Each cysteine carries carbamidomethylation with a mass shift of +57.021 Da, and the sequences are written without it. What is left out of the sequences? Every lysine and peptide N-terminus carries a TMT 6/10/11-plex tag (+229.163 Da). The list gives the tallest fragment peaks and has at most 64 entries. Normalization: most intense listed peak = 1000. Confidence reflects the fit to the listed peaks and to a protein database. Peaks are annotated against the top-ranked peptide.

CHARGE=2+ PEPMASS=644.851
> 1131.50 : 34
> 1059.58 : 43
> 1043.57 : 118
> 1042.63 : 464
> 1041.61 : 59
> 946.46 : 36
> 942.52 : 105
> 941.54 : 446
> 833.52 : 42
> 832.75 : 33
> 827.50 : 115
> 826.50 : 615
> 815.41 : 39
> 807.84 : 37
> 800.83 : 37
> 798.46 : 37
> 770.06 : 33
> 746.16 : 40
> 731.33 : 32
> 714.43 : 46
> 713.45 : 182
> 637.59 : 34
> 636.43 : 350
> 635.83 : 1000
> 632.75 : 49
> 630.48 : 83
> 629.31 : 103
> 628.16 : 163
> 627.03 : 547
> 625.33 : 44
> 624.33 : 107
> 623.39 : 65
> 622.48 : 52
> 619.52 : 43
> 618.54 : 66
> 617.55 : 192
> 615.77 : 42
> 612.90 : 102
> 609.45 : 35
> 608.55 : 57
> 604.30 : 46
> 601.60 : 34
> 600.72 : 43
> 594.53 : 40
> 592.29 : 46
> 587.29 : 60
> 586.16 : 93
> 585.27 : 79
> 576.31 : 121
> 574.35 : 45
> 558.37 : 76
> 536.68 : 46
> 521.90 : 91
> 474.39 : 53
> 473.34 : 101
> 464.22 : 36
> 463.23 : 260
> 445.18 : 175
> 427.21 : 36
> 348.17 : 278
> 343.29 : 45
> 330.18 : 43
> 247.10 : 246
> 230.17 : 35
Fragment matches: no ion series assigned
First choice: no confident match
Neutral mass: 1287.687 Da

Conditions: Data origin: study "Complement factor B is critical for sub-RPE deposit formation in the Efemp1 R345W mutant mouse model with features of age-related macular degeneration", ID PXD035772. Organism(s): Mus musculus. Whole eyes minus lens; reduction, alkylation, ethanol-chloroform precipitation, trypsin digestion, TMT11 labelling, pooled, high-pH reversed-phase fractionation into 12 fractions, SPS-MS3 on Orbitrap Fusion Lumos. The peptides result from digestion with trypsin. Instrument: Orbitrap Fusion Lumos; fragmentation: CID. Fragment tolerance: 0.5 m/z.